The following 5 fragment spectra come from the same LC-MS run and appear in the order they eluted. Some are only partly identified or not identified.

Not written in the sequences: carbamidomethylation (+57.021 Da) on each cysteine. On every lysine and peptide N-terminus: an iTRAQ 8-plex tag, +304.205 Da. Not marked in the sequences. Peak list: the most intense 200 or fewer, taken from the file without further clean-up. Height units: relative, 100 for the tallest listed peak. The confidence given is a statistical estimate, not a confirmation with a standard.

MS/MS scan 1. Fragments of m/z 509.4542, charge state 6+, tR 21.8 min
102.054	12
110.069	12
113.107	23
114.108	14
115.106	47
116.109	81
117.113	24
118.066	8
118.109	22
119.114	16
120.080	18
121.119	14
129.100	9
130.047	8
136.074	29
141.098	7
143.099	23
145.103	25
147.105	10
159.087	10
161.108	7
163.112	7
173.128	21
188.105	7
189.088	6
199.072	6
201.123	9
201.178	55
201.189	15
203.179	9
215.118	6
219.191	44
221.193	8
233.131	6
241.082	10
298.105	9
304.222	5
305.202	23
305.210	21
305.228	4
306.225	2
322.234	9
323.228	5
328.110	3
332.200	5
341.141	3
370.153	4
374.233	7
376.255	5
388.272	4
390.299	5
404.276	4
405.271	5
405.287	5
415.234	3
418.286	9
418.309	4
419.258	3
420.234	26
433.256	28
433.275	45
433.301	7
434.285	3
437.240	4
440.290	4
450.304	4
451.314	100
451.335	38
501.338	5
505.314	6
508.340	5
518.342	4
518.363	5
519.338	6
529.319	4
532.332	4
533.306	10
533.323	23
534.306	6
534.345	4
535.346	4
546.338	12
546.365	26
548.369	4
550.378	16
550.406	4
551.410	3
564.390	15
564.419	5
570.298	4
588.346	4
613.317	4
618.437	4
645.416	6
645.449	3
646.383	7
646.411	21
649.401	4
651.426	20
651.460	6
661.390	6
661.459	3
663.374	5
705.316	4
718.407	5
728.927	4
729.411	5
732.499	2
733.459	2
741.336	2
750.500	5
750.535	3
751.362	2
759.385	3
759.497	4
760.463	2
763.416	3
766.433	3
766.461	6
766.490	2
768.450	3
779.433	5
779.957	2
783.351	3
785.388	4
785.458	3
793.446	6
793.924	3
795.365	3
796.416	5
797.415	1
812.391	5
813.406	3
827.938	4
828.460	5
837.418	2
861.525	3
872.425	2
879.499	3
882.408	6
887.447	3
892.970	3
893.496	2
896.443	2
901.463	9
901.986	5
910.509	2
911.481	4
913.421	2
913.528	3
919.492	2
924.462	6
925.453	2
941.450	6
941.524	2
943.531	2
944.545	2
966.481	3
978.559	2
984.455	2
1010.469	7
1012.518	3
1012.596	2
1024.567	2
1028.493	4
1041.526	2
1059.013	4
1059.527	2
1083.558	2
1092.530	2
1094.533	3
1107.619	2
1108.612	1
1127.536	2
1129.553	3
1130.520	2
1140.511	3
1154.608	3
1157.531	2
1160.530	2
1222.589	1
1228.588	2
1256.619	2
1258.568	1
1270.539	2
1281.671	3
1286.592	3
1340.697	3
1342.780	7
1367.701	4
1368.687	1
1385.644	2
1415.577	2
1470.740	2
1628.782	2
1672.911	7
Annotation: {"451.314": "y(1) +K", "550.378": "y(2) +V", "651.426": "y(3) +T", "750.500": "y(4) +V", "433.275": "b(1) +Q", "546.365": "b(2) +I", "645.416": "b(3) +V", "1342.780": "b(9)", "793.446": "b(11)^2 +NE", "1672.911": "b(12) +S", "901.463": "b(13)^2 +E", "434.285": "y(1)-NH3", "732.499": "y(4)-H2O", "529.319": "b(2)-NH3", "663.374": "b(9)-NH3^2", "827.938": "b(12)-H2O^2", "892.970": "b(13)-NH3^2", "405.271": "a(1)", "518.363": "a(2)", "102.054": "immonium E", "305.210": "intact tag", "113.107": "reporter ion", "114.108": "reporter ion", "115.106": "reporter ion", "116.109": "reporter ion", "117.113": "reporter ion", "118.109": "reporter ion", "119.114": "reporter ion", "121.119": "reporter ion"}
Best hit: QIVQNLRGENESEEQGAIVTVK picked at isotope +2
Probability correct: 0.75
Competing matches: QIVQNLRGEN(deam)ESEEQGAIVTVK picked at isotope +1 0.10; QIVQNLRGENESEEQ(deam)GAIVTVK picked at isotope +1 0.05
The extra dalton could be deamidation or an isotope peak.

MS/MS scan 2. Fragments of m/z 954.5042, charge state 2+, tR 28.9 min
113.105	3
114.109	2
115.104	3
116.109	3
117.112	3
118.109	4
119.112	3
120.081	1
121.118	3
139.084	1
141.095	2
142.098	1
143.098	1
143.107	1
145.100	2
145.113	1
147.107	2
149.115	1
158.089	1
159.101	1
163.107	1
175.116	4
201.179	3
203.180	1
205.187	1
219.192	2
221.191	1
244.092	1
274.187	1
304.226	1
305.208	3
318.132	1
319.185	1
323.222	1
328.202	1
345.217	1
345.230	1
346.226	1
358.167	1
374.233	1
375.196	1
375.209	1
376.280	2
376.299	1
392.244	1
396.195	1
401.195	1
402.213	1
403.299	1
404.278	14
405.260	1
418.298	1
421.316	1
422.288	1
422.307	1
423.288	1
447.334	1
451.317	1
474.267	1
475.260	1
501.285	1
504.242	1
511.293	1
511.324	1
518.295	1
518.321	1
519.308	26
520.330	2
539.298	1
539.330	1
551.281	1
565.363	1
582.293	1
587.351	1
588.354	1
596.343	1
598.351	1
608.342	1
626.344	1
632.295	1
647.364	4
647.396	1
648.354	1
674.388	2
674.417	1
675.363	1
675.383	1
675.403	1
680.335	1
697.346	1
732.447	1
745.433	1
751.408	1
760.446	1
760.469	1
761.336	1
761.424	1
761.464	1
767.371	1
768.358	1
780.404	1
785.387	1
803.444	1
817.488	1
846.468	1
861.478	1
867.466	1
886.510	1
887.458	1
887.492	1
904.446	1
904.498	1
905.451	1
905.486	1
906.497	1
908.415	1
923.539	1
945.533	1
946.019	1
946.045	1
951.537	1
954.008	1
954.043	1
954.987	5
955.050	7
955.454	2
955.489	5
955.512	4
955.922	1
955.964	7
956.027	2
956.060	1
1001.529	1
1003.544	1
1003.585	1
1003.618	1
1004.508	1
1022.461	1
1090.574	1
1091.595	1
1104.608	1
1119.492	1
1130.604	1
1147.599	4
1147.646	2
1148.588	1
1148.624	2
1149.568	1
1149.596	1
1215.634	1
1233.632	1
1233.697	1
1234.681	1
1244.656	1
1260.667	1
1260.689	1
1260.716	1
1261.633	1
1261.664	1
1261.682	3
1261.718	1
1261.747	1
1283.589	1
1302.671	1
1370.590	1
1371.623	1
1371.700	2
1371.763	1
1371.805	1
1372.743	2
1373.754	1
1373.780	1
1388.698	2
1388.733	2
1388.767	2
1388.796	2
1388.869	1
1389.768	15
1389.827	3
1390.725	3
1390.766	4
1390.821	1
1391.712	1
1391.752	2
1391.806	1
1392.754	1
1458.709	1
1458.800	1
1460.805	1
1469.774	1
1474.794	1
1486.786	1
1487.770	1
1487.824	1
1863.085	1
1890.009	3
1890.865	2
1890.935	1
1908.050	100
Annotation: {"175.116": "y(1) +R", "274.187": "y(2) +V", "345.230": "y(3) +A", "474.267": "y(4) +E", "587.351": "y(5) +I", "674.388": "y(6) +S", "402.213": "y(7)^2 +E", "1003.544": "y(9) +VT", "1090.574": "y(10) +S", "1147.599": "y(11) +G", "1260.667": "y(12) +I", "1388.733": "y(13) +Q", "404.278": "b(1) +V", "519.308": "b(2) +N(deam)", "647.364": "b(3) +Q", "760.446": "b(4) +I", "904.498": "b(6) +GS", "1003.585": "b(7) +V", "1104.608": "b(8) +T", "158.089": "y(1)-NH3", "328.202": "y(3)-NH3", "1371.700": "y(13)-NH3", "887.458": "b(6)-NH3", "1215.634": "b(9)-H2O", "1302.671": "b(10)-H2O", "376.280": "a(1)", "113.105": "reporter ion", "114.109": "reporter ion", "115.104": "reporter ion", "116.109": "reporter ion", "117.112": "reporter ion", "118.109": "reporter ion", "119.112": "reporter ion", "121.118": "reporter ion", "588.354": "y(5) iso1"}
Best hit: VN(deam)QIGSVTESIEAVR picked at isotope +1
Probability correct: 0.90
PTMs: deamidation on N2
Order not shown by the fragments: none

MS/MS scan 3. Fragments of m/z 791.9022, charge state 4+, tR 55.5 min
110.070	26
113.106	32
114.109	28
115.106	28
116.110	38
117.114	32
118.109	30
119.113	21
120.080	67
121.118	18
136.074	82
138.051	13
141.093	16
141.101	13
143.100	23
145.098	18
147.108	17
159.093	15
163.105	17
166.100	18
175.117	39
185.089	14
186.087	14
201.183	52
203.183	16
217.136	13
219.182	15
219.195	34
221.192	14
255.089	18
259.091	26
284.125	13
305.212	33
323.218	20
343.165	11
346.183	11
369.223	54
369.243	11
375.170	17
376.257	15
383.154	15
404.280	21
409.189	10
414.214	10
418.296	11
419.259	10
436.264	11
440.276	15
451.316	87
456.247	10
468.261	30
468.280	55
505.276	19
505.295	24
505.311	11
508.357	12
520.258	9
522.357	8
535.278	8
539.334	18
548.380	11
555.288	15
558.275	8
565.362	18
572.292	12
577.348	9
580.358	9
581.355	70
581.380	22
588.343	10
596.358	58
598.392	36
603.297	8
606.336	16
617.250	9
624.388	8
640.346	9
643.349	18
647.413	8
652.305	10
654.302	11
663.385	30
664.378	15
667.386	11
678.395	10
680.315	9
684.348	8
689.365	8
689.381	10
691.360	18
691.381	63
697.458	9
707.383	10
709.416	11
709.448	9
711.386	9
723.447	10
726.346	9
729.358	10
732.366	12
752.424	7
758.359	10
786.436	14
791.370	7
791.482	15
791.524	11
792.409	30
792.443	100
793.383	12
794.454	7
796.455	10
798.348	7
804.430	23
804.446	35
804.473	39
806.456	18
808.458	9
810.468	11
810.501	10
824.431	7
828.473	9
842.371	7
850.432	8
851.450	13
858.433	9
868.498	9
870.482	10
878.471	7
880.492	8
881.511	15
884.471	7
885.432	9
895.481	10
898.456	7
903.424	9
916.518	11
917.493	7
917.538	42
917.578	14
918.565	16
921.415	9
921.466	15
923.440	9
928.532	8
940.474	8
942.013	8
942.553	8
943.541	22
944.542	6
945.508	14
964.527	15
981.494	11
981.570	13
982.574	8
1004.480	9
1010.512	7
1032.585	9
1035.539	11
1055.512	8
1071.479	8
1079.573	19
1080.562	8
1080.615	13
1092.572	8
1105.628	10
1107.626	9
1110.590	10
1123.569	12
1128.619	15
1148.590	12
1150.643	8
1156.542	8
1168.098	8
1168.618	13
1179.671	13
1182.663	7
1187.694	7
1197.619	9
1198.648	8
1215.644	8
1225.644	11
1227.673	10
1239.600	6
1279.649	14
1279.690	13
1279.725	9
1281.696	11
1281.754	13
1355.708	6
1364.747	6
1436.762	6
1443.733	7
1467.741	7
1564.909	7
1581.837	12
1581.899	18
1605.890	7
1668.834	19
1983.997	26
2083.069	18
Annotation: {"451.316": "y(1) +K", "598.392": "y(2) +F", "697.458": "y(3) +V", "943.541": "y(5) +DM", "1227.673": "y(7) +HF", "1355.708": "y(8) +Q", "376.257": "b(1) +A", "505.295": "b(2) +E", "691.381": "b(3) +W", "804.446": "b(4) +I", "917.538": "b(5) +I", "1080.615": "b(6) +Y", "1179.671": "b(7) +V", "581.355": "y(2)-NH3", "1467.741": "y(9)-NH3", "786.436": "b(4)-H2O", "663.385": "a(3)", "110.070": "immonium H", "136.074": "immonium Y", "159.093": "immonium W", "305.212": "intact tag", "113.106": "reporter ion", "114.109": "reporter ion", "115.106": "reporter ion", "116.110": "reporter ion", "117.114": "reporter ion", "118.109": "reporter ion", "119.113": "reporter ion", "121.118": "reporter ion", "944.542": "y(5) iso1"}
Best hit: AEWIIYVTDVGQQ(deam)QHFDMVFK picked at isotope +1
Probability correct: 0.40
Competing matches: AEWIIYVTDVGQ(deam)QQHFDMVFK picked at isotope +1 0.30; AEWIIYVTDVGQQ(deam)Q(deam)HFDMVFK 0.05; AEWIIYVTDVGQ(deam)QQ(deam)HFDMVFK 0.05

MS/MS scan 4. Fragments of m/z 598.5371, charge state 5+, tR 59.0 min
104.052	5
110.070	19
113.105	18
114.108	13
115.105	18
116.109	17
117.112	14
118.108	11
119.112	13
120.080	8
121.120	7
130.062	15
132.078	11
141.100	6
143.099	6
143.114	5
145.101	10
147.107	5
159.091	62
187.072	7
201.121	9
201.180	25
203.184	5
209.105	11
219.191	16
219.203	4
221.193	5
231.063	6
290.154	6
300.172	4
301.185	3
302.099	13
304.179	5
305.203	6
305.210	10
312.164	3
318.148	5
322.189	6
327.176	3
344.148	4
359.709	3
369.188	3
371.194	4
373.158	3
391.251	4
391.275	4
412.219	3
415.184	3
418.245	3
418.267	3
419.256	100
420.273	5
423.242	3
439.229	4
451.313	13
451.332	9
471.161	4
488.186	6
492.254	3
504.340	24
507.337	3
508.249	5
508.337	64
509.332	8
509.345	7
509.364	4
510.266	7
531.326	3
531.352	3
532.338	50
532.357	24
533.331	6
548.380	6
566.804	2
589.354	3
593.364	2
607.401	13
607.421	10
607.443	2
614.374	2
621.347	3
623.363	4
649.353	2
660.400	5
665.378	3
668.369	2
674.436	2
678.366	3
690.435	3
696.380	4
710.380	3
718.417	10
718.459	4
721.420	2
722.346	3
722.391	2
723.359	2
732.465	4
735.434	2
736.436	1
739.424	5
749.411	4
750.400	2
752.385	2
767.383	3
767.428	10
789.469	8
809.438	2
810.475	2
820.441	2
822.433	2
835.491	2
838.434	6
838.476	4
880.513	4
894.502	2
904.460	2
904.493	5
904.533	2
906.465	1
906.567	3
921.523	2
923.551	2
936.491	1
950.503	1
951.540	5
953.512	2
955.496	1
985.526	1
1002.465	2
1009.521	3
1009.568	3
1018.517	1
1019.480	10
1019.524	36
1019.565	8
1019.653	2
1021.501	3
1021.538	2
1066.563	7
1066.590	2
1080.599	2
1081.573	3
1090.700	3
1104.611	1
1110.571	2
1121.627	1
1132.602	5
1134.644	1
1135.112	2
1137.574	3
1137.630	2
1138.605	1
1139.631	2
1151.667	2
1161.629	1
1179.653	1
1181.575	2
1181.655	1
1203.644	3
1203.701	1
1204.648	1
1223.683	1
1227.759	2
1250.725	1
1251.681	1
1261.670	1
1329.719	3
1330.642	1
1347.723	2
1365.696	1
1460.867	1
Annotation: {"451.313": "y(1) +K", "508.337": "y(2) +G", "607.401": "y(3) +V", "906.567": "y(6) +EGI", "1019.653": "y(7) +L", "1090.700": "y(8) +A", "1227.759": "y(9) +H", "614.374": "y(9)^2", "419.256": "b(1) +N", "532.338": "b(2) +I", "718.417": "b(3) +W", "789.469": "b(4) +A", "904.493": "b(5) +N(deam)", "1019.524": "b(6) +D", "1132.602": "b(7) +L", "1203.644": "b(8) +A", "985.526": "b(16)^2", "1135.112": "b(19)^2 +LEG", "1330.642": "b(10)-NH3", "504.340": "a(2)", "690.435": "a(3)", "1104.611": "a(7)", "187.072": "internal AN(deam)", "209.105": "internal HA", "231.063": "internal N(deam)D", "300.172": "internal IW", "302.099": "internal AN(deam)D", "322.189": "internal LHA", "344.148": "internal N(deam)DL", "371.194": "internal ALEG", "415.184": "internal AN(deam)DL", "439.229": "internal STLH", "110.070": "immonium H", "159.091": "immonium W", "113.105": "reporter ion", "114.108": "reporter ion", "115.105": "reporter ion", "116.109": "reporter ion", "117.112": "reporter ion", "118.108": "reporter ion", "119.112": "reporter ion", "121.120": "reporter ion", "509.345": "y(2) iso1", "1204.648": "b(8) iso1"}
Best hit: NIWAN(deam)DLAGSLSTLHALEGIVGK
Probability correct: 0.98
PTMs: deamidation on N5
Order not shown by the fragments: G9-L14, E18-G19

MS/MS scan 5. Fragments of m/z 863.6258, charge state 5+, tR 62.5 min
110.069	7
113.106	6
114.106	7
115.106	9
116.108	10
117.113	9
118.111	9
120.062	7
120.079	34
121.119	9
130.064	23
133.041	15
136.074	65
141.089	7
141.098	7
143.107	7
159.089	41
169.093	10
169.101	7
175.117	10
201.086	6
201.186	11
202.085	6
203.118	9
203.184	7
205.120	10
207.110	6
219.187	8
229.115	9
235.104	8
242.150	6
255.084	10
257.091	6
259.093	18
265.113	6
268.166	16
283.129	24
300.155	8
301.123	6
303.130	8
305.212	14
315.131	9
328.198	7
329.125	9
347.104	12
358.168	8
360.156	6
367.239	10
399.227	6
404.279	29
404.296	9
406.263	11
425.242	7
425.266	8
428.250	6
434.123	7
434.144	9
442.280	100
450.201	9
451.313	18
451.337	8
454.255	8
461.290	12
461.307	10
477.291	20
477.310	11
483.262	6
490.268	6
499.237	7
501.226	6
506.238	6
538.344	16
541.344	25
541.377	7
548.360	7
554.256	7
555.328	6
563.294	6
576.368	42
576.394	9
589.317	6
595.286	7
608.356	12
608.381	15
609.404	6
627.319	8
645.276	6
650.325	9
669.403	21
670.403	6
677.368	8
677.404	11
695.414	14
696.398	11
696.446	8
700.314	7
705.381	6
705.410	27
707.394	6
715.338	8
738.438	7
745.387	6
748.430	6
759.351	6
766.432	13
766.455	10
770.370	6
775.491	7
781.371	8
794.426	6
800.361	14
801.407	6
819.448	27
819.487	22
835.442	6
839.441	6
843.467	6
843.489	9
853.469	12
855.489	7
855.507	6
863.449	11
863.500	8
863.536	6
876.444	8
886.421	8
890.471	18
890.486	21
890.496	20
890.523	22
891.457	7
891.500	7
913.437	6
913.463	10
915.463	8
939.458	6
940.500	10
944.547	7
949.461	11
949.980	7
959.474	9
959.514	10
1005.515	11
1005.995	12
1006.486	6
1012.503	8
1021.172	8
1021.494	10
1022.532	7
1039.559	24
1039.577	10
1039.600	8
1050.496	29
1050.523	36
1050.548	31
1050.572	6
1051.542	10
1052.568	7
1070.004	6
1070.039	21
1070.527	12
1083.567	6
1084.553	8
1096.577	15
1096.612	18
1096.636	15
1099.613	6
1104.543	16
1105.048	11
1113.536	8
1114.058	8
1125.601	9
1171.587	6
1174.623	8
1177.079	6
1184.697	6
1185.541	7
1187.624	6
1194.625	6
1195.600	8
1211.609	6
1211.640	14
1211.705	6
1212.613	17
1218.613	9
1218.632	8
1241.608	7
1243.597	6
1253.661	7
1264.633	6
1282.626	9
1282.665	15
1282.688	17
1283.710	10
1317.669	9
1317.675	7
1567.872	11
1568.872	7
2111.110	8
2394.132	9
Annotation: {"175.117": "y(1) +R", "442.280": "y(4) +PLG", "541.344": "y(5) +V", "669.403": "y(6) +Q", "855.489": "y(7) +W", "428.250": "y(7)^2", "1039.577": "y(9) +PS", "1096.577": "y(10) +G", "1211.640": "y(11) +N(deam)", "1282.665": "y(12) +A", "406.263": "b(1) +T", "477.291": "b(2) +A", "576.368": "b(3) +V", "705.410": "b(4) +E", "819.448": "b(5) +N", "890.486": "b(6) +A", "1050.523": "b(7) +C", "1218.613": "b(9) +PA", "1317.669": "b(10) +V", "328.198": "y(3)-NH3", "1022.532": "y(9)-NH3", "1264.633": "y(12)-H2O", "890.471": "y(17)-H2O^2", "268.166": "internal PAV", "300.155": "internal AVE", "315.131": "internal ENA", "347.104": "internal CAD", "399.227": "internal ADIV", "159.089": "immonium W", "305.212": "intact tag", "113.106": "reporter ion", "114.106": "reporter ion", "115.106": "reporter ion", "116.108": "reporter ion", "117.113": "reporter ion", "118.111": "reporter ion", "121.119": "reporter ion", "670.403": "y(6) iso1"}
Best hit: TAVENACPAVVSCADIVALAAEVSSELAN(deam)GPSWQVPLGR
Probability correct: 0.90
PTMs: deamidation on N29
Order not shown by the fragments: P8-A9, V11-L27, P31-S32, P36-G38

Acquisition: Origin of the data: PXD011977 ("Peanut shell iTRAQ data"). The sample was prepared from Arachis hypogaea. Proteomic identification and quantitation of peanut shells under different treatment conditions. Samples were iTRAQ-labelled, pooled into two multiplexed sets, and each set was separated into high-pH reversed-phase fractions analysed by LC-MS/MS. Conditions of this sample: run type: fraction series; material: shell; extract: high-pH reversed-phase peptide fraction; itraq channels: mixed treatment conditions. The proteins underwent trypsin digestion. Which instrument? TripleTOF 5600.